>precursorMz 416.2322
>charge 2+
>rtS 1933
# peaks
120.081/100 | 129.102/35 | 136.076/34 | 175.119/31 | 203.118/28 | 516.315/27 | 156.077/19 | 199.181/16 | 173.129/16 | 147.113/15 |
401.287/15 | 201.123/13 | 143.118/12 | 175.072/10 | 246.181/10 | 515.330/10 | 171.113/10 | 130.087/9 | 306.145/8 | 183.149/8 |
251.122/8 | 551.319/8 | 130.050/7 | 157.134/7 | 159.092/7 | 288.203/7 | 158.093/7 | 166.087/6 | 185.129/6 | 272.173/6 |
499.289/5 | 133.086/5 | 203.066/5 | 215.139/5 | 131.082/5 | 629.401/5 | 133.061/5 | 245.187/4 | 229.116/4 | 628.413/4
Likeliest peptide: EVSDLIR [very weak, 30%]; alternatively EVSDLLR [very weak, 30%]; alternatively SDILDLR [very weak, 25%]; alternatively VESDILR [very weak, 5%]
Measured neutral mass: 830.450 Da
Identified fragments under the best match: 158.09 -> y1-NH3 | 175.12 -> y1 | 201.12 -> a2 | 229.12 -> b2 | 288.20 -> y2 | 401.29 -> y3 | 499.29 -> y4-NH3 | 516.32 -> y4

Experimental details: This one is from Mus musculus. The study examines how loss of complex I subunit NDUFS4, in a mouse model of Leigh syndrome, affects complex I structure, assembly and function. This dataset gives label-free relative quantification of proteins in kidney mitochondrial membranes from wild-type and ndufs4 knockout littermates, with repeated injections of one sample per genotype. Sample details: material: kidney mitochondrial membranes; genotype: wild type; health: healthy; time: age 4-5 weeks. Protease used: trypsin. Spectra were acquired by HCD fragmentation; the instrument was Q Exactive HF.